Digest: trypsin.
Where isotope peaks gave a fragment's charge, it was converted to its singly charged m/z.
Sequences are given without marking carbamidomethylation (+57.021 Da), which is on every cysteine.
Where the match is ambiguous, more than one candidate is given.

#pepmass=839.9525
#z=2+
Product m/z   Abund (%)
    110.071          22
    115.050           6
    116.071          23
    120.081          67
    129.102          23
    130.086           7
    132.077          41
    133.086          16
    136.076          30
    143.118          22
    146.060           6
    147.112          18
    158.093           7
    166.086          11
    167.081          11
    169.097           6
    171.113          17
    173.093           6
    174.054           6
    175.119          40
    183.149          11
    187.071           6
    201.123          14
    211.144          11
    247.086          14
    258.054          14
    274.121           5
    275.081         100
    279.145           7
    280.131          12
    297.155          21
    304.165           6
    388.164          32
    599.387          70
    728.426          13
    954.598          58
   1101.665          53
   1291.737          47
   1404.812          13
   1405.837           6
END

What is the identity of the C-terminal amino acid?
Arginine, symbol R.

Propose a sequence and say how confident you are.
- NCLW(kyn)FILEPLITR	probable

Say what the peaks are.
| m/z | ion |
|---|---|
| 120.081 | immonium F |
| 158.093 | y1-NH3 |
| 175.119 | y1 |
| 183.149 | internal PL-CO |
| 211.144 | internal PL |
| 247.086 | a2 |
| 258.054 | b2-NH3 |
| 274.121 | internal CL |
| 275.081 | b2 |
| 304.165 | internal LW(kyn) |
| 388.164 | b3 |
| 599.387 | y5 |
| 728.426 | y6 |
| 954.598 | y8 |
| 1101.665 | y9 |
| 1291.737 | y10 |
| 1404.812 | y11 |